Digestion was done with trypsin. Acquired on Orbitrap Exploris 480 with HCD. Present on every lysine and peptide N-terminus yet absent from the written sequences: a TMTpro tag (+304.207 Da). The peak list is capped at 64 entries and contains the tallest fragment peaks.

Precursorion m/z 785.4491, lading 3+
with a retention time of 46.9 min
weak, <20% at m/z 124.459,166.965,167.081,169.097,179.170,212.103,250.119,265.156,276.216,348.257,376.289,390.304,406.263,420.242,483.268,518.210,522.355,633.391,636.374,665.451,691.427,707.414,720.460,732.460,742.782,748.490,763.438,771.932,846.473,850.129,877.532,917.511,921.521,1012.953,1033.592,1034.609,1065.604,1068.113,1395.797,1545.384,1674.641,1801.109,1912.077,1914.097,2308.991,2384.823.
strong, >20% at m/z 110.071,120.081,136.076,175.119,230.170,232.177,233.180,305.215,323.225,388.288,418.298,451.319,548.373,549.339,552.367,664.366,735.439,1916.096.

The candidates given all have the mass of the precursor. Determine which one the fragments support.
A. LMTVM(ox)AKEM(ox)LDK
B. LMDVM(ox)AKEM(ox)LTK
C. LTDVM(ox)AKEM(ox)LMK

B. How many b and y ions does each candidate match? 3 for A, 9 for B and 2 for C.

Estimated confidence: confident
Assignments:
305.215 → whole tag
390.304 → a1
418.298 → b1
451.319 → y1
549.339 → b2
552.367 → y2
633.391 → internal AKE
636.374 → a3
664.366 → b3
665.451 → y3
707.414 → b7^2+
735.439 → a4
748.490 → y4-64
763.438 → b4
771.932 → b8^2+
846.473 → b5-64
877.532 → y5-64
917.511 → b6-64
1395.797 → b7-18